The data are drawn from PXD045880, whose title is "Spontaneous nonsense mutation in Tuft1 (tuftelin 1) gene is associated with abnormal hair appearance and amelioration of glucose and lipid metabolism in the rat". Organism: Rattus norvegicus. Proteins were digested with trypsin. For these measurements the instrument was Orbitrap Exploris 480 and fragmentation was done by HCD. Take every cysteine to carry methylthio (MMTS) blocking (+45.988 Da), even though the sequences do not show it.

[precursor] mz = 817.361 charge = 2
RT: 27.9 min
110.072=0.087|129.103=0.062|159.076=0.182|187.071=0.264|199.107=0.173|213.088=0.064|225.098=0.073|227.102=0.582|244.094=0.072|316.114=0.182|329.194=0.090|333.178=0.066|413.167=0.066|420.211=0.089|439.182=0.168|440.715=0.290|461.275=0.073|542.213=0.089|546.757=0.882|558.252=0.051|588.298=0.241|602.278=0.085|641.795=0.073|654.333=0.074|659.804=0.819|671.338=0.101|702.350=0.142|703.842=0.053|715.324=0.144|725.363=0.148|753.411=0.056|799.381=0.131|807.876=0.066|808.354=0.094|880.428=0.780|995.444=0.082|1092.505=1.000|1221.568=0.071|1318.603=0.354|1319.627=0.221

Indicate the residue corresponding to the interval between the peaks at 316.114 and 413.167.
With a residue mass of 97.053, proline (P) matches the gap of 97.053.

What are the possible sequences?
DAEPEPDPESTHGPR
Match probability: 0.99

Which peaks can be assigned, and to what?
imm(H) = 110.072, a2 = 159.076, b2 = 187.071, int. EP-CO = 199.107, int. PD = 213.088, int. EP = 227.102, b3 = 316.114, y3 = 329.194, b4 = 413.167, int. PEPD = 439.182, y8^2+ = 440.715, b5 = 542.213, y10^2+ = 546.757, y11-H2O^2+ = 602.278, y6 = 654.333, y12^2+ = 659.804, y13-H2O^2+ = 715.324, precursor-H2O^2+ = 808.354, y8 = 880.428, y10 = 1092.505, y12 = 1318.603

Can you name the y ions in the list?
y3, y6, y8, y10 and y12.

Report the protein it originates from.
CKLF-like MARVEL transmembrane domain containing 3 (Cmtm3, A0A8I5ZUD6), residues 5 to 19.

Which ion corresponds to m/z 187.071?
m/z 187.071 is identified as b2, representing the first 2 residues (DA), charge 1+.